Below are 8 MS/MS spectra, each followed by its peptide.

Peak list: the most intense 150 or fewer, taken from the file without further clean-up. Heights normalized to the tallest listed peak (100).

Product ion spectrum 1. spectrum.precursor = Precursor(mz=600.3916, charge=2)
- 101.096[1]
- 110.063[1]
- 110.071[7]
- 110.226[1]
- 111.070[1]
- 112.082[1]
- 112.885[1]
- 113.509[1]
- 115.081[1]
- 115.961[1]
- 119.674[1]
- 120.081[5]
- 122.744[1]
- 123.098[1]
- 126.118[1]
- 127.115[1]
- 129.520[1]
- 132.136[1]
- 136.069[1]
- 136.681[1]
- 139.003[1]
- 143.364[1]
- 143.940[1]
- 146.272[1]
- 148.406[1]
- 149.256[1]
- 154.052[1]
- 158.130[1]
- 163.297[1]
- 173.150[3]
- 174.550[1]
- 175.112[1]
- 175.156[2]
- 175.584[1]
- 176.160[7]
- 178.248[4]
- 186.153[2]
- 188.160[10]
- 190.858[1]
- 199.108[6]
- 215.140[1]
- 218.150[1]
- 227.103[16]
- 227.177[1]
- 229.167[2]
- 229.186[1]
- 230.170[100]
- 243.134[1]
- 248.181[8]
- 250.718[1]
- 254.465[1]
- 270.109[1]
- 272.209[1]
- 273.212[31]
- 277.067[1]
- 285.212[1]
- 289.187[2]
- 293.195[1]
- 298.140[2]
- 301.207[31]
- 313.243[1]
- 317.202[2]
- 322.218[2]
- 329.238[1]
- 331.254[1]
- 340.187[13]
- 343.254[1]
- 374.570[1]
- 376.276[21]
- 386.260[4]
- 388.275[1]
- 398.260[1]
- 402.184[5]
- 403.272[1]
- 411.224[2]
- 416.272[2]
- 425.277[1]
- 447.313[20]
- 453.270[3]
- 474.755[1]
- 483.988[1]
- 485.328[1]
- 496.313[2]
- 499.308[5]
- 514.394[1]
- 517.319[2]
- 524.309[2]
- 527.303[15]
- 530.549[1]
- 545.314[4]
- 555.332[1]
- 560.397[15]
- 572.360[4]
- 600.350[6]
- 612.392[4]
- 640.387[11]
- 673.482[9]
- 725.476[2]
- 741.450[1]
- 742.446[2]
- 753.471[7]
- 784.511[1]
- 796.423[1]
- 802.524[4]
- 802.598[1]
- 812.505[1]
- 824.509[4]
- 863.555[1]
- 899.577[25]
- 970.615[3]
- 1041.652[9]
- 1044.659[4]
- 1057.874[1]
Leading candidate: (+229.16)-APELLAK(+229.16)
Confidence in the match: 99%
Other possibilities: none
Intensity explained: 70% | Order taken from the database: none
Peak annotations:
ion	m/z
reporter	126.118
PE-CO internal	199.108
EL-CO internal	215.140
PE internal	227.103
LL internal	227.177
whole tag	230.170
EL internal	243.134
a1+	273.212
b1+	301.207
PEL internal	340.187
y1+	376.276
b2+	398.260
y2+	447.313
PELL internal	453.270
a3+	499.308
PELLA internal	524.309
b3+	527.303
y3+	560.397
a4+	612.392
b4+	640.387
y4+	673.482
a5+	725.476
b5+	753.471
y5-H2O+	784.511
y5+	802.524
b6+	824.509
y6+	899.577

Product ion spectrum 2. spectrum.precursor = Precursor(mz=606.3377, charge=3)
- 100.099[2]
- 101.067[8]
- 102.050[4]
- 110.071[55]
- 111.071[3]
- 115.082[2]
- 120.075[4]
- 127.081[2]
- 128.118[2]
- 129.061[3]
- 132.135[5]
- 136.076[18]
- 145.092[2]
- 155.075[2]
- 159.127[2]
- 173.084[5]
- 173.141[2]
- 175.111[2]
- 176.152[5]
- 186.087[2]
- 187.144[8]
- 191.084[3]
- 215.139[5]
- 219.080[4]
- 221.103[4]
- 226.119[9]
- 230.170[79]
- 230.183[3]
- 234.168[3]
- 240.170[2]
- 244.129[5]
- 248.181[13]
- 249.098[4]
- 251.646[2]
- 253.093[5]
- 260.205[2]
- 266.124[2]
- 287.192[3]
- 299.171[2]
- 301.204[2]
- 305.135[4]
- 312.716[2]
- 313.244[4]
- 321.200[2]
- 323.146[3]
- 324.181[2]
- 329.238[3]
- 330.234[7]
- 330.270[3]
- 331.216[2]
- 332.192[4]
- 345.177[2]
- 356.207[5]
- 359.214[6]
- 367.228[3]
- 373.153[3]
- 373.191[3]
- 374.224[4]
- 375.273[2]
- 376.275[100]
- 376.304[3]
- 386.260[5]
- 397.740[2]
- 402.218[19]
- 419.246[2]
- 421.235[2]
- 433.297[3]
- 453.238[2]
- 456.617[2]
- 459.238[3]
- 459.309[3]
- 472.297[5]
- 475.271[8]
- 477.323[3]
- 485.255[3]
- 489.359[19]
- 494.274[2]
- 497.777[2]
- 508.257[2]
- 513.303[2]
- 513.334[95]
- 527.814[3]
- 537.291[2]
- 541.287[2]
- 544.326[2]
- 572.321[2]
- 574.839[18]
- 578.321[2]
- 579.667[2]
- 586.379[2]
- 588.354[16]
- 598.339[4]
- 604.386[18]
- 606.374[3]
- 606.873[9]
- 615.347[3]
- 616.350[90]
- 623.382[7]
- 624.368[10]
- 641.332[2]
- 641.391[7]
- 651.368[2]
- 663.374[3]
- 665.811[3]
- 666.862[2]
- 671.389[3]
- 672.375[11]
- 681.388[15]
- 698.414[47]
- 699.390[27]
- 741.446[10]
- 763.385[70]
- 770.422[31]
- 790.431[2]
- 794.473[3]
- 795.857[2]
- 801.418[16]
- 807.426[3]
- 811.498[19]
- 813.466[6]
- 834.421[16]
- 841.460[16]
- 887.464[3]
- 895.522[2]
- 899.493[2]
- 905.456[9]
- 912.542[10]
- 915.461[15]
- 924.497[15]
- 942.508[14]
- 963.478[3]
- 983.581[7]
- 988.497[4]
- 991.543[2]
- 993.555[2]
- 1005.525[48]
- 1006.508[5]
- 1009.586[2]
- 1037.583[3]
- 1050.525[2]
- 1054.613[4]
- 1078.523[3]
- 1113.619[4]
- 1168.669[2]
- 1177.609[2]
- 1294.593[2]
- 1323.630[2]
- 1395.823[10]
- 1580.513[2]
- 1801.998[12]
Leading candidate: (+229.16)-GDTLM(+15.99)AATLGQHK(+229.16)
Confidence in the match: 99%
Other possibilities: none
Intensity explained: 63% | Order taken from the database: T3-L4
Peak annotations:
ion	m/z
immonium H	110.071
GQ internal	186.087
TL-CO internal	187.144
M(+15.99)A-CO internal	191.084
TL internal	215.139
M(+15.99)A internal	219.080
AAT-H2O internal	226.119
whole tag	230.170
AAT internal	244.129
QH internal	266.124
b1+	287.192
LGQ internal	299.171
y3++	321.200
GQH internal	323.146
a2+	374.224
y1+	376.275
y5-NH3++	397.740
b2+	402.218
a3+	475.271
b3-H2O+	485.255
y2+	513.334
y8++	527.814
a4+	588.354
b4-H2O+	598.339
b4+	616.350
y3-H2O+	623.382
y3-NH3+	624.368
y3+	641.391
y4-NH3+	681.388
y4+	698.414
y11-H2O++	699.390
b5+	763.385
b6-CH4SO+	770.422
y5-NH3+	794.473
y5+	811.498
b6+	834.421
b7-CH4SO+	841.460
y6-NH3+	895.522
b7+	905.456
y6+	912.542
b8-CH4SO+	942.508
y7+	983.581
b8-H2O+	988.497
b8+	1006.508
y8+	1054.613

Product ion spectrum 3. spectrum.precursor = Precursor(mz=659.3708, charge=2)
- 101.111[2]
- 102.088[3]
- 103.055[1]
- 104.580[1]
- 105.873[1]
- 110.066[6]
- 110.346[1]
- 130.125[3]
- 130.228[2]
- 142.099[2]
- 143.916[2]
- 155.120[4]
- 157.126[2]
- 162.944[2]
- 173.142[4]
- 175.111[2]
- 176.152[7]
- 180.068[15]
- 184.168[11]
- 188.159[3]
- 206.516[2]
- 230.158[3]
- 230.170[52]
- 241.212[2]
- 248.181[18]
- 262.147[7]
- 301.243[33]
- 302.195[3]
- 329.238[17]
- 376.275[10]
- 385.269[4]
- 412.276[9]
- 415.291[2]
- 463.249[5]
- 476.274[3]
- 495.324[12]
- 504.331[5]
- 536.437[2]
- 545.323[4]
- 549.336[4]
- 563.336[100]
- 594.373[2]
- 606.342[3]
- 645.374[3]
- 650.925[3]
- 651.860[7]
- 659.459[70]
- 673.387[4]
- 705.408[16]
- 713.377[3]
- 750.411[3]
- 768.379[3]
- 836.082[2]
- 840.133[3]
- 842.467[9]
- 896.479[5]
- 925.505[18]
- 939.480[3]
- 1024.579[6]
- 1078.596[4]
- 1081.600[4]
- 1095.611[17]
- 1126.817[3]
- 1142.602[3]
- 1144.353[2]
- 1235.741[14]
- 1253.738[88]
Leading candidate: (+229.16)-VM(+15.99)HSNQK(+229.16)
Confidence in the match: 99%
Other possibilities: none
Intensity explained: 27% | Order taken from the database: S4-N5
Peak annotations:
ion	m/z
whole tag	230.170
a1+	301.243
b1+	329.238
y1+	376.275
b2-CH4SO+	412.276
b2+	476.274
y2+	504.331
b3-CH4SO+	549.336
y4+	705.408
b5-CH4SO+	750.411
y5+	842.467
y6-CH4SO+	925.505

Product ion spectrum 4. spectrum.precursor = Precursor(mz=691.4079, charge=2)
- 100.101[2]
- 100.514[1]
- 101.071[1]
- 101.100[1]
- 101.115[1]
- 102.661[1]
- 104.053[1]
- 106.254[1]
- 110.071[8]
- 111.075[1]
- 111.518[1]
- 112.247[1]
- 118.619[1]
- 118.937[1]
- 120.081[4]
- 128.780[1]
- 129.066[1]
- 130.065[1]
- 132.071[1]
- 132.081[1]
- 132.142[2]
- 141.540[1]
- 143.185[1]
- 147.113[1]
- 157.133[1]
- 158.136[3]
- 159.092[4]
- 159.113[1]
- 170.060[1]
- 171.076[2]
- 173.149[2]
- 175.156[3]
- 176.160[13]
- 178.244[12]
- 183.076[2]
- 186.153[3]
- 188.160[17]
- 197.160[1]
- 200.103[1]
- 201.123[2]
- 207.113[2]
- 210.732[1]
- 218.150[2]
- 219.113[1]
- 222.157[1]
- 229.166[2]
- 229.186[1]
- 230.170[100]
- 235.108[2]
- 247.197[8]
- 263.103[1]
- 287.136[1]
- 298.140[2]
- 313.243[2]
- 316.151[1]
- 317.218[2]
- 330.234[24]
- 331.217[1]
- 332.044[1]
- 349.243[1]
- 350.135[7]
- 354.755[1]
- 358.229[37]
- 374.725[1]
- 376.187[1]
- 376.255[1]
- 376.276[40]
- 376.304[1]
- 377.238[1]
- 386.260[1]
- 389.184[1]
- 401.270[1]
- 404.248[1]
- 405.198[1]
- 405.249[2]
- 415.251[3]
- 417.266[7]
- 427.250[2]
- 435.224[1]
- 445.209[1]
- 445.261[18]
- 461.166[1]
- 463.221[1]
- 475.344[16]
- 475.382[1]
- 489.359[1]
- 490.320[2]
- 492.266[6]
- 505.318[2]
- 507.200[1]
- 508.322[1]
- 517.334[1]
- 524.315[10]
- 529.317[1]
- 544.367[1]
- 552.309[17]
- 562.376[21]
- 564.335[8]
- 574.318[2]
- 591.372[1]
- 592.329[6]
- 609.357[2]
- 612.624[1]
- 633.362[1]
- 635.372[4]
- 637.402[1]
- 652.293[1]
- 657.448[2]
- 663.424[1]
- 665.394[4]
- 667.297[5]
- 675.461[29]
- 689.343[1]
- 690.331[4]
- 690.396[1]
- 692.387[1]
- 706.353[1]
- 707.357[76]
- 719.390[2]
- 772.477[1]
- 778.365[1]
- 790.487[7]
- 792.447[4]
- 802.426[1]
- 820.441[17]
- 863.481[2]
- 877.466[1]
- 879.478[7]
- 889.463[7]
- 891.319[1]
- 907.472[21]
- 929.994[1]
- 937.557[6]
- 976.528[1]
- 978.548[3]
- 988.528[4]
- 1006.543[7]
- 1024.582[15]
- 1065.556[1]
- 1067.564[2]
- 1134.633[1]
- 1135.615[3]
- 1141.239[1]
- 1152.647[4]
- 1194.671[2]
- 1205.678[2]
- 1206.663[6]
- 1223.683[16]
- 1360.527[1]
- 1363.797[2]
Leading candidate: (+229.16)-QSFDLSVK(+229.16)
Confidence in the match: 99%
Other possibilities: none
Intensity explained: 67% | Order taken from the database: none
Peak annotations:
ion	m/z
immonium Q	101.071
immonium F	120.081
LS internal	201.123
SF-CO internal	207.113
whole tag	230.170
SF internal	235.108
FD internal	263.103
DLS-H2O internal	298.140
DLS internal	316.151
a1+	330.234
SFD internal	350.135
b1+	358.229
FDL internal	376.187
y1+	376.276
a2+	417.266
b2-H2O+	427.250
b2+	445.261
SFDL internal	463.221
y2+	475.344
y3-H2O+	544.367
y3+	562.376
a3+	564.335
b3-H2O+	574.318
b3+	592.329
y4-H2O+	657.448
y4+	675.461
b4-H2O+	689.343
b4+	707.357
y5-H2O+	772.477
y5+	790.487
a5+	792.447
b5-H2O+	802.426
b5+	820.441
a6+	879.478
b6-H2O+	889.463
b6+	907.472
y6+	937.557
a7+	978.548
b7-H2O+	988.528
b7+	1006.543
y7+	1024.582

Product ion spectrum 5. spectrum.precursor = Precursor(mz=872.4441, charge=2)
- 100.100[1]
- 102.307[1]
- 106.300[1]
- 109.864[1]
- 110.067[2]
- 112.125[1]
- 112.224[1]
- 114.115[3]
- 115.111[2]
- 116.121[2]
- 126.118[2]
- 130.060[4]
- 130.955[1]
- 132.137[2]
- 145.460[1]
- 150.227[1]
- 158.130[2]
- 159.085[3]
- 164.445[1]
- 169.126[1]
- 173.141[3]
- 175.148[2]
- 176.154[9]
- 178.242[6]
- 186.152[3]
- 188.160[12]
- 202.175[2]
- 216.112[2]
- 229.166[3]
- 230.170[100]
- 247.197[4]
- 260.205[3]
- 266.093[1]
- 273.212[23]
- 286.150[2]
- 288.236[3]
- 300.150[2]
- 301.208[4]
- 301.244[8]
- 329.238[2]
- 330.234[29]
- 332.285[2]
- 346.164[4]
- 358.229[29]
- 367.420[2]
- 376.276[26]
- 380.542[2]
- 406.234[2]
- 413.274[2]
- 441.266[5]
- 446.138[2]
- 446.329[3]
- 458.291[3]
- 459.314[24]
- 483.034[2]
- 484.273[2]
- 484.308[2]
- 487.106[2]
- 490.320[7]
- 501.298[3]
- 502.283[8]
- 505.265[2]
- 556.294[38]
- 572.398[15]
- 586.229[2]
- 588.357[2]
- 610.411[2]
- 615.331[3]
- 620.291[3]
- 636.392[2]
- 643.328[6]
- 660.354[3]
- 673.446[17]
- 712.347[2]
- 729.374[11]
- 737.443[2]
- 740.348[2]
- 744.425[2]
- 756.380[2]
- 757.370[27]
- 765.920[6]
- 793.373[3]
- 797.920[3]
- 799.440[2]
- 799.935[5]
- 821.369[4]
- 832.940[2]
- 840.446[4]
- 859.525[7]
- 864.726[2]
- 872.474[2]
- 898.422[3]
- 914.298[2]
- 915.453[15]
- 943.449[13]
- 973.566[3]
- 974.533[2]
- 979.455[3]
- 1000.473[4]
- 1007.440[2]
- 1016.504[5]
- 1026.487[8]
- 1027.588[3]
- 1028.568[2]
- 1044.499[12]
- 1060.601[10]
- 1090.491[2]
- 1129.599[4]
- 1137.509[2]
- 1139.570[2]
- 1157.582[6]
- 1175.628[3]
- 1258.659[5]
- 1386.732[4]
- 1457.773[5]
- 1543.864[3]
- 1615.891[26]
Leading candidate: (+229.16)-QM(+15.99)DSNWTLM(+15.99)K(+229.16)
Confidence in the match: 90%
Other possibilities: none
Intensity explained: 56% | Order taken from the database: S4-N5, L8-M9
Peak annotations:
ion	m/z
reporter	126.118
whole tag	230.170
a1+	330.234
b1+	358.229
y1+	376.276
b2-CH4SO+	441.266
y2-CH4SO+	459.314
b2+	505.265
b3-CH4SO+	556.294
y3-CH4SO+	572.398
b3+	620.291
y3+	636.392
b4-CH4SO+	643.328
y4-CH4SO+	673.446
y4+	737.443
b5-CH4SO+	757.370
a5+	793.373
b5+	821.369
precursor-CH4SO++	840.446
y5-CH4SO+	859.525
b6-CH4SO+	943.449
y6-CH4SO+	973.566
a6+	979.455
b6+	1007.440
b7-CH4SO+	1044.499
y7-CH4SO+	1060.601
b7-H2O+	1090.491
b8-CH4SO+	1157.582
y8-CH4SO+	1175.628

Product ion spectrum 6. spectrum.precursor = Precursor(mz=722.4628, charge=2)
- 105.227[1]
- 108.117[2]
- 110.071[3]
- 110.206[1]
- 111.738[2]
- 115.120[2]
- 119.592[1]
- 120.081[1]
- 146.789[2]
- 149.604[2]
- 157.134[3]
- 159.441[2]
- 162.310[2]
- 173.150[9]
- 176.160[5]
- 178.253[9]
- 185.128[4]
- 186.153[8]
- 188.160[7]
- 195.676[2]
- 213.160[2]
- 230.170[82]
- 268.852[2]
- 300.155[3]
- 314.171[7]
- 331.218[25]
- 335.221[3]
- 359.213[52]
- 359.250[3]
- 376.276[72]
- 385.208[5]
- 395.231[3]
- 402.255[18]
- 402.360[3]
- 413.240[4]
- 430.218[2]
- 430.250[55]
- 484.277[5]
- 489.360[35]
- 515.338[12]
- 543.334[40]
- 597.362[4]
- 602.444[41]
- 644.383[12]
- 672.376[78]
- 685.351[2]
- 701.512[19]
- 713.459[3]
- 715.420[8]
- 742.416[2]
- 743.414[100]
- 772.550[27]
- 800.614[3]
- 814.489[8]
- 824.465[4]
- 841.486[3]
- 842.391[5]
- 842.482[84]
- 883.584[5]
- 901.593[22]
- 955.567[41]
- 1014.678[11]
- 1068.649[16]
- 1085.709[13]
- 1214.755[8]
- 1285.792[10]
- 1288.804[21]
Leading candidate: (+229.16)-EALEAVLIK(+229.16)
Confidence in the match: 99%
Other possibilities: none
Intensity explained: 87% | Order taken from the database: none
Peak annotations:
ion	m/z
AL-CO internal	157.134
AL internal	185.128
VL internal	213.160
whole tag	230.170
EAV internal	300.155
ALE internal	314.171
a1+	331.218
b1+	359.213
y1-NH3+	359.250
y1+	376.276
ALEA internal	385.208
a2+	402.255
LEAV internal	413.240
b2+	430.250
y2+	489.360
a3+	515.338
b3+	543.334
y3+	602.444
a4+	644.383
b4+	672.376
y4+	701.512
precursor-H2O++	713.459
a5+	715.420
b5+	743.414
y5+	772.550
a6+	814.489
b6-H2O+	824.465
b6+	842.482
y6-H2O+	883.584
y6+	901.593
b7+	955.567
y7+	1014.678
b8+	1068.649
y8+	1085.709

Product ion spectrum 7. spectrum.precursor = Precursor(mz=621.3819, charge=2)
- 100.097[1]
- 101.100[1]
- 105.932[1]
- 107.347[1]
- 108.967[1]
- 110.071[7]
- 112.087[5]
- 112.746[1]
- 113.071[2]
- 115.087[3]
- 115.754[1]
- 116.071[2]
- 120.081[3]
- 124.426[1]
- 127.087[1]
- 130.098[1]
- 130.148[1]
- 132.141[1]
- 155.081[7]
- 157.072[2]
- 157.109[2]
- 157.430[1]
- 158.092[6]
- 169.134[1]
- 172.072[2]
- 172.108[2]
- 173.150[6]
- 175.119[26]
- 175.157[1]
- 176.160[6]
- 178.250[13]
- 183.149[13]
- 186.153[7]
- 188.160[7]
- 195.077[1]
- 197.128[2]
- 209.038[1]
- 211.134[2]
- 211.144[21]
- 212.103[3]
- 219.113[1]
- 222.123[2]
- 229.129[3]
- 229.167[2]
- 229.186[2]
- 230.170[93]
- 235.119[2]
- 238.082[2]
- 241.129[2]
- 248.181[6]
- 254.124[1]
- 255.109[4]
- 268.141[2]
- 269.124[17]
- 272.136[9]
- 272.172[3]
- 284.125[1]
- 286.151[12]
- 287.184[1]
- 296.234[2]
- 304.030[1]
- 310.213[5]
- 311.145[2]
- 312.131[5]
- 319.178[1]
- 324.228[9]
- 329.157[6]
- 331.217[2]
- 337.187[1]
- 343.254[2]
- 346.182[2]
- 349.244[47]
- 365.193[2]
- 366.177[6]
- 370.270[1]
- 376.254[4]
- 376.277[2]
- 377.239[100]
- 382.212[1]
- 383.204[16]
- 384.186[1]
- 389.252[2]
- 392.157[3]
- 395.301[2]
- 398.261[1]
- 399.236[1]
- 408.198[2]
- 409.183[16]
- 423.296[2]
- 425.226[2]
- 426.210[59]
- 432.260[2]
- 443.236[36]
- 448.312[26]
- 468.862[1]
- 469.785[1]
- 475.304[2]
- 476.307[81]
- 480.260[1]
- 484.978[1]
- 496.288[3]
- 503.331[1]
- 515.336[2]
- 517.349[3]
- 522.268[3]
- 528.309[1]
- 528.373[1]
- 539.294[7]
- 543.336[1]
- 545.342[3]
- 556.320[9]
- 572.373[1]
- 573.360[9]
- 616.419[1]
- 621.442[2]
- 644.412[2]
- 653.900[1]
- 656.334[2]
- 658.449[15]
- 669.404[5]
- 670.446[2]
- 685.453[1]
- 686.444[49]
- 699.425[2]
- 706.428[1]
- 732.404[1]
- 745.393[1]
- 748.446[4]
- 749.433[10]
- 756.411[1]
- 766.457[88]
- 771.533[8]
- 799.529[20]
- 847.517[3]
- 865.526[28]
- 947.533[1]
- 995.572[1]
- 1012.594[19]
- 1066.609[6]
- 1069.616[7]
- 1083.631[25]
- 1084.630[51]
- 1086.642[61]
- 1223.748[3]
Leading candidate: (+229.16)-FVPLLPGNR
Confidence in the match: 99%
Other possibilities: none
Intensity explained: 66% | Order taken from the database: G7-N8
Peak annotations:
ion	m/z
immonium R-NH3	112.087
immonium F	120.081
PG-CO internal	127.087
reporter	130.148
PG internal	155.081
y1-H2O+	157.109
y1-NH3+	158.092
VP-CO internal	169.134
GN internal	172.072
y1+	175.119
PL-CO internal	183.149
VP internal	197.128
PL internal	211.144
y4++	222.123
whole tag	230.170
PGN internal	269.124
y2-NH3+	272.136
VPL internal	310.213
PLL internal	324.228
y3-NH3+	329.157
y3+	346.182
a1+	349.244
b1+	377.239
LPGN internal	382.212
VPLL internal	423.296
y4-H2O+	425.226
y4-NH3+	426.210
y4+	443.236
a2+	448.312
b2+	476.307
y5-NH3+	539.294
y5+	556.320
b3+	573.360
a4+	658.449
y6+	669.404
b4+	686.444
y7-NH3+	749.433
y7+	766.457
a5+	771.533
b5+	799.529
y8+	865.526

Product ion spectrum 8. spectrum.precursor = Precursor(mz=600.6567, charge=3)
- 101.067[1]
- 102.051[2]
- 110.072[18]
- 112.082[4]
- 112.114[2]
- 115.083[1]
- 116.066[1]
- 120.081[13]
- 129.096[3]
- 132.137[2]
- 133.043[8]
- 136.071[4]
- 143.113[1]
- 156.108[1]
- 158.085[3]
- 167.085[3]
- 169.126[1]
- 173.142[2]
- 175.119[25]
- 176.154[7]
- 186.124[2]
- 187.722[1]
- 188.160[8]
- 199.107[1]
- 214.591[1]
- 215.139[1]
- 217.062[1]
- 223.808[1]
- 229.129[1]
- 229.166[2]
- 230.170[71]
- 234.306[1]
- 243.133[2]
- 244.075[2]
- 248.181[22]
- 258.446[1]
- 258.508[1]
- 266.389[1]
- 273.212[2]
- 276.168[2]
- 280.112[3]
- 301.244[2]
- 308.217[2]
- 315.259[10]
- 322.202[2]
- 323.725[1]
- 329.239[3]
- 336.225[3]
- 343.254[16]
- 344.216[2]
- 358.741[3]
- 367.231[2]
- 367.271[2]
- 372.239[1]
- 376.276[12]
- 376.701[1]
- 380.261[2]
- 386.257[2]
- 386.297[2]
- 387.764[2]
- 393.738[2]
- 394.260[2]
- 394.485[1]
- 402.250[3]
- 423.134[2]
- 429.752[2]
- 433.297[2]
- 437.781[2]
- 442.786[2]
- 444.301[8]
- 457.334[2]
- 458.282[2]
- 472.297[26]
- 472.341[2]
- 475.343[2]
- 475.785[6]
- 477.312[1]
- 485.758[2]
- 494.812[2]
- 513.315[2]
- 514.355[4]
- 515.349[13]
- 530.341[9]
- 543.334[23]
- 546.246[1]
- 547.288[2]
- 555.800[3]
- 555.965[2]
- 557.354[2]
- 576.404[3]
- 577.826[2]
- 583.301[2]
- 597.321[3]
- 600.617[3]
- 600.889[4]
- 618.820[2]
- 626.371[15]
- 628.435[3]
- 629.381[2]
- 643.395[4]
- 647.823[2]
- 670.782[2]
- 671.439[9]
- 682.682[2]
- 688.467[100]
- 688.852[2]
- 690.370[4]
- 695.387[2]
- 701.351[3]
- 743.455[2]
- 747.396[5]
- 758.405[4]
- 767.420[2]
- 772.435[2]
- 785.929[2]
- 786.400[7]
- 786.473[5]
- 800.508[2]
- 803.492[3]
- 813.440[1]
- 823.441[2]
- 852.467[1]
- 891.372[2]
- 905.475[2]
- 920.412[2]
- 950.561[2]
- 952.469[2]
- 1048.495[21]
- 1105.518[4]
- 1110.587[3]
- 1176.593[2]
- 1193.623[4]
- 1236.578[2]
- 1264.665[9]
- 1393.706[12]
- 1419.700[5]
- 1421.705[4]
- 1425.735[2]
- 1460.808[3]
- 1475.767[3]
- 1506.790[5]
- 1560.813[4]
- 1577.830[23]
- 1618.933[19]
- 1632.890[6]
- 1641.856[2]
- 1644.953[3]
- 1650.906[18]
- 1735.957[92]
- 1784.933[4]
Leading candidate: (+229.16)-LEAM(+15.99)C(+57.02)FDGVK(+229.16)R
Confidence in the match: 99%
Other possibilities: none
Intensity explained: 47% | Order taken from the database: G8-K10
Peak annotations:
ion	m/z
immonium F	120.081
immonium C(cam)	133.043
y1+	175.119
whole tag	230.170
a1+	315.259
y4-NH3++	336.225
b1+	343.254
y5-NH3++	393.738
y5++	402.250
C(+57.02)FD internal	423.134
a2+	444.301
b2+	472.297
y6++	475.785
GVK(+229.16) internal	514.355
b3+	543.334
y7-NH3++	547.288
y7++	555.800
b4-CH4SO+	626.371
DGVK(+229.16) internal	629.381
y4-NH3+	671.439
y4+	688.467
b4+	690.370
b5-CH4SO+	786.400
y5-NH3+	786.473
y5+	803.492
y6+	950.561
b7-CH4SO+	1048.495
b8-CH4SO+	1105.518
y7+	1110.587
y8-CH4SO+	1193.623
y9-CH4SO+	1264.665
y10-CH4SO+	1393.706

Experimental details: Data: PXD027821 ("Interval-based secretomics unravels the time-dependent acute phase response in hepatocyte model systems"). The sample was sourced from Homo sapiens. Digest: trypsin. Mass spectrometer used: Q Exactive.